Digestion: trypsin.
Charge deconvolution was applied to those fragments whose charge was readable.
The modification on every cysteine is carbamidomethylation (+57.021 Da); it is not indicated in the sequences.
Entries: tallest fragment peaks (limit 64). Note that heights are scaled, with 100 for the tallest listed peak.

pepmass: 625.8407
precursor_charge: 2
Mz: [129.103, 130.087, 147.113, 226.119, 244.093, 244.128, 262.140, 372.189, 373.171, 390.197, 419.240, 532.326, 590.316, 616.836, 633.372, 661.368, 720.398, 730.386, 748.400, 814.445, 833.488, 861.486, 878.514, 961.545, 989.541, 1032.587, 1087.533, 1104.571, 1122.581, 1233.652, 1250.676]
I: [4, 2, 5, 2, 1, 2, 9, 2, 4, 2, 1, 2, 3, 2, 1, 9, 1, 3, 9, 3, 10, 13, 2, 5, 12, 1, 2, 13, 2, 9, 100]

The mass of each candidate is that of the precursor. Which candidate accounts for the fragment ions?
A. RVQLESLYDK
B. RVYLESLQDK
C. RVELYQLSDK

B
Matches among the b and y ions: 4 for A, 11 for B and 6 for C.

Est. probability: 99%
Identified fragments: 129.103 = y1-H2O; 130.087 = y1-NH3; 147.113 = y1; 244.093 = QD internal; 244.128 = y2-H2O; 262.140 = y2; 372.189 = y3-H2O; 373.171 = y3-NH3; 390.197 = y3; 419.240 = b3; 532.326 = b4; 590.316 = y5; 616.836 = precursor-H2O 2+; 633.372 = a5; 661.368 = b5; 730.386 = b6-H2O; 748.400 = b6; 833.488 = a7; 861.486 = b7; 961.545 = a8; 989.541 = b8; 1104.571 = b9; 1250.676 = precursor